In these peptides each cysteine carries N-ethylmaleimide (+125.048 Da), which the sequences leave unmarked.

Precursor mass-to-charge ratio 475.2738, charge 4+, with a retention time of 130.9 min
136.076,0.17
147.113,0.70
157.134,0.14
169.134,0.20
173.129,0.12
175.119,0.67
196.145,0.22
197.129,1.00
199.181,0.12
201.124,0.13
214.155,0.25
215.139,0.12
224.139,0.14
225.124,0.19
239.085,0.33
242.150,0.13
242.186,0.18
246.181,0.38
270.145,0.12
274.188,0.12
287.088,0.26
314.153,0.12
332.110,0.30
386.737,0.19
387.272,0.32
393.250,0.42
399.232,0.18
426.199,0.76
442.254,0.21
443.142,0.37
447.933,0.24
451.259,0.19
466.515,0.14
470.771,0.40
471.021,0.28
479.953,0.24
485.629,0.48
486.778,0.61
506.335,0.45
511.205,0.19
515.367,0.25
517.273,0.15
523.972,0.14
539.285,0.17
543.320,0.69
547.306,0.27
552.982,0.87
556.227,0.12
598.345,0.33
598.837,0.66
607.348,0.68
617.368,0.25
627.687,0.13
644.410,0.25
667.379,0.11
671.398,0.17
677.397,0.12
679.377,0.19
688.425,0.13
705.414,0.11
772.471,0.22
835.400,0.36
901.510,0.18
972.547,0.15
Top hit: QISDLKQLAEQEKLVR (99%)
Molecular formula: C82H144N24O27; Monoisotopic mass: 1897.0633 Da; Intensity explained: 57%; Cleavages seen: 14 of 15; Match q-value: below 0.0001; Protein match: Restin homolog (CLIP-190, Q9VJE5); Position in protein: 700-715; Protein's organism: Drosophila melanogaster; Measured neutral mass: 1897.066 Da
Peaks accounted for: 552.982 is y14³⁺; 426.199 is b4-H2O; 543.320 is y9²⁺; 607.348 is y10²⁺; 175.119 is y1; 598.837 is y10-NH3²⁺; 486.778 is y8²⁺; 485.629 is y12³⁺; 470.771 is precursor-H2O⁴⁺; 598.345 is y10-H2O²⁺; 387.272 is y3; 471.021 is precursor-NH3⁴⁺; 214.155 is a2; 515.367 is y4; 644.410 is y5; 447.933 is y11³⁺; 772.471 is y6; 442.254 is y7-H2O²⁺; 225.124 is b2-NH3; 451.259 is y7²⁺; 386.737 is y6²⁺; 242.186 is internal LK; 901.510 is y7; 539.285 is b5-H2O; 671.398 is y11²⁺; 972.547 is y8; 523.972 is y13³⁺; 224.139 is b2-H2O; 201.124 is internal IS; 242.150 is b2; 274.188 is y2; 173.129 is internal IS-CO; 667.379 is b6-H2O

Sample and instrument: The sample material stems from Drosophila melanogaster. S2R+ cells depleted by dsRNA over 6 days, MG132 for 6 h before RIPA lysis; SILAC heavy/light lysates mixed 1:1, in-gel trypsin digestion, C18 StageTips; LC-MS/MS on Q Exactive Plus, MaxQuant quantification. For digestion, trypsin was used. Spectra from Q Exactive Plus, fragmentation method HCD.